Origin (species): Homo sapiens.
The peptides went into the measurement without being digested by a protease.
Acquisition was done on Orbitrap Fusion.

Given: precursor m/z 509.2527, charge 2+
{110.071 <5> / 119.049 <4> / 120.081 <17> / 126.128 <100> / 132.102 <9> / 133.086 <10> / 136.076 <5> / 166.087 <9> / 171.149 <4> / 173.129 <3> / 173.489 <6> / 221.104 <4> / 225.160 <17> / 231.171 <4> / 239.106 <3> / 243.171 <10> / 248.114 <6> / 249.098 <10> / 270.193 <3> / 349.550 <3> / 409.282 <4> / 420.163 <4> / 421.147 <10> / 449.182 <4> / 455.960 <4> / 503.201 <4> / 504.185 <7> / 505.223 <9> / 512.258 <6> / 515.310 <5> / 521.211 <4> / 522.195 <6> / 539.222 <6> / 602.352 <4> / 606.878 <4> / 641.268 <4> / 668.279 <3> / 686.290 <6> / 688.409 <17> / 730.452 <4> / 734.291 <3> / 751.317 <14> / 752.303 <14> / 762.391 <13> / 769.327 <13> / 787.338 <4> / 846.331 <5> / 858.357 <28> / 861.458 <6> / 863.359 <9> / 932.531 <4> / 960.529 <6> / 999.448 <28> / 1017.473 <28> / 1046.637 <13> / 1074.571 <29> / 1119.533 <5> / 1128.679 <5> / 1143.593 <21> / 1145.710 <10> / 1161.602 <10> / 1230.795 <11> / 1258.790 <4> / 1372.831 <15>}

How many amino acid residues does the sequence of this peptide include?
Number of residues: 9.

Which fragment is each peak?
132.102 y(1)
231.171 y(2)
539.222 b(5)
686.290 b(6)
787.338 b(7)
248.114 b(2)-H2O
249.098 b(2)-NH3
420.163 b(4)-H2O
421.147 b(4)-NH3
521.211 b(5)-H2O
522.195 b(5)-NH3
668.279 b(6)-H2O
769.327 b(7)-H2O
110.071 immonium H
120.081 immonium F

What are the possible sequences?
QHGDTFTVL 99%